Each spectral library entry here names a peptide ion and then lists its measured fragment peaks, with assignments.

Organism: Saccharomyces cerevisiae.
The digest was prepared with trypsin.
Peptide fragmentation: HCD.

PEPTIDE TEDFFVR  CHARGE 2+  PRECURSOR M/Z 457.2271
100.0438,31
101.0714,78
102.0555,149 "Imm-E"
110.0721,57
116.0709,37
118.0742,34
120.0814,459 "Imm-F"
128.1088,56
129.1026,152
130.0664,50
130.0874,53
130.4411,31
136.0762,258
140.0711,237
143.1185,59
147.1138,178
153.0676,43
158.0937,89 "y1-17"
159.0777,44
167.0846,33
168.0670,137
171.1144,33
175.1199,384 "y1"
181.0617,76
185.0926,176
187.1087,43
197.1314,40
203.1037,786 "a2"
213.0898,69 "b2-18"
215.1404,84
219.1489,38
231.0984,237 "b2"
235.1090,50 "int(DF-28)"
245.0778,54 "int(ED)"
257.1625,86 "y2-17"
263.1043,79 "int(DF)"
274.1889,116 "y2"
283.1439,143
295.1505,31
310.1784,92
328.1135,45 "b3-18"
346.1276,92 "b3"
347.2944,33
379.7125,35
404.2306,51 "y3-17"
410.1734,84 "int(DFF)"
413.1842,36
421.2567,201 "y3"
445.2527,45
505.2331,114
568.3276,486 "y4"
572.5899,71
599.2486,37
619.2701,67
636.2542,41
665.3519,38
670.3787,65
671.4181,57
683.3546,999 "y5"
758.4594,59
794.3727,39
795.3832,50
812.3994,221 "y6"
813.4147,97
Reliability: secure, 99%

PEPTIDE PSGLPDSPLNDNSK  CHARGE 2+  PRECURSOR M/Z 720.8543
110.0720,203
116.0715,114
120.0815,547
129.1032,250 "y1-18"
129.5990,76
130.0872,95 "y1-17"
136.0768,143
142.5383,61
147.1145,159 "y1"
156.0779,148
157.0982,137 "a2"
159.1143,153
161.0914,77
175.1212,91
185.0934,199 "b2"
187.1086,116
195.8436,78
200.1411,301
224.1052,236 "b3-18"
228.1357,649
234.1468,286 "y2"
242.1146,868 "b3"
300.1215,75 "int(PDS)"
312.9393,65
323.3376,63
327.2041,730 "a4"
347.2298,290
348.1909,154 "y3"
355.1995,293 "b4"
375.2047,925
380.6006,68
488.2907,174
494.3000,492
517.7697,78
543.7612,118 "y10^2+"
554.2716,127
575.3176,143
577.2661,77 "y5"
704.4008,167
739.3425,111
779.3917,88
787.4036,233 "y7"
867.4476,85
874.4316,312 "y8"
875.4463,93
880.4340,77
989.4594,150 "y9"
1034.5071,75
1069.4935,119 "y10-17"
1086.5090,999 "y10"
1106.5344,133
1200.6029,79
Reliability: secure, 99%

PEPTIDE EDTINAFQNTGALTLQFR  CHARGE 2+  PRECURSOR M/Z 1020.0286
105.7528,167
106.0523,232
120.0814,296 "Imm-F"
121.1045,175
147.1142,205
175.1191,214 "y1"
200.1401,434
227.2550,179
271.9503,163
284.1606,230
328.1119,362 "b3-18"
341.1470,765
346.1259,467 "b3"
413.2077,231
441.2043,252 "b4-18"
496.3421,179
556.2396,190
621.8290,247
644.2828,209 "b6"
664.3873,342 "y5"
870.4026,248
874.4286,228
905.5303,413 "y8"
1006.5800,446 "y9"
1120.6278,636 "y10"
1231.6528,359 "y11-17"
1242.6688,848
1248.6769,714 "y11"
1312.6196,355
1395.7385,999 "y12"
1466.7756,401 "y13"
1470.7728,393
1580.8270,339 "y14"
1786.2861,260
Reliability: probable, 90%